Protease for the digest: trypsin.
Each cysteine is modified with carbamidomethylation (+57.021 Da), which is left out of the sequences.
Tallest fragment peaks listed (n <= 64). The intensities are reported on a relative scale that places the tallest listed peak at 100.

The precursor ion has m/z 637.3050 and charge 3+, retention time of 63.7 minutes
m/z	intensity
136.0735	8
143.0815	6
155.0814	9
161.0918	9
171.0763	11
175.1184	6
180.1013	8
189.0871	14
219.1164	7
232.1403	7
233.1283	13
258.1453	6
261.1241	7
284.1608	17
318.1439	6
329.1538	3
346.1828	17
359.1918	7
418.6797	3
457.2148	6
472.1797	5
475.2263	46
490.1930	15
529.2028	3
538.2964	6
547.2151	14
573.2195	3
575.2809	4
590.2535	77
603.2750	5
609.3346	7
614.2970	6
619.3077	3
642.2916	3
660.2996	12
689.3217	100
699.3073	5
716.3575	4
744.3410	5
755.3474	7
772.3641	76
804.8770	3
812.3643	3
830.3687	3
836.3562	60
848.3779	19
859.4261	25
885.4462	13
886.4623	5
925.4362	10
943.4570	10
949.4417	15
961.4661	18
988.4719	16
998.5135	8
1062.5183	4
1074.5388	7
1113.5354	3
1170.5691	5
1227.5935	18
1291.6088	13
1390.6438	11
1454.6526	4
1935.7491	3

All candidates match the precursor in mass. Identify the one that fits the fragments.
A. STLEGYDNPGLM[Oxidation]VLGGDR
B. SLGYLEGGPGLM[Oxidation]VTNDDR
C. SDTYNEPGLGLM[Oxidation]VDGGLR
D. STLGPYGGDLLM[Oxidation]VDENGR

D, that is, STLGPYGGDLLM[Oxidation]VDENGR. b and y ions with a match: 3 for A, 2 for B, 1 for C and 18 for D.

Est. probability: 0.99
Interpreted peaks:
175.12 y1 +R
232.14 y2 +G
346.18 y3 +N
475.23 y4 +E
590.25 y5 +D
689.32 y6 +V
836.36 y7 +M[Oxidation]
418.68 y7++
949.44 y8 +L
1062.52 y9 +L
1454.65 y13
804.88 y15++ +GP
189.09 b2 +ST
359.19 b4 +LG
619.31 b6 +PY
848.38 b9 +GGD
961.47 b10 +L
1074.54 b11 +L
329.15 y3-NH3
457.21 y4-H2O
573.22 y5-NH3
885.45 y8-CH4SO
1170.57 y11-CH4SO
1227.59 y12-CH4SO
171.08 b2-H2O
284.16 b3-H2O
830.37 b9-H2O
943.46 b10-H2O
161.09 a2
155.08 internal GP
233.13 internal PY-CO
261.12 internal PY
318.14 internal GPY
490.19 internal PYGGD
603.28 internal PYGGDL
136.07 immonium Y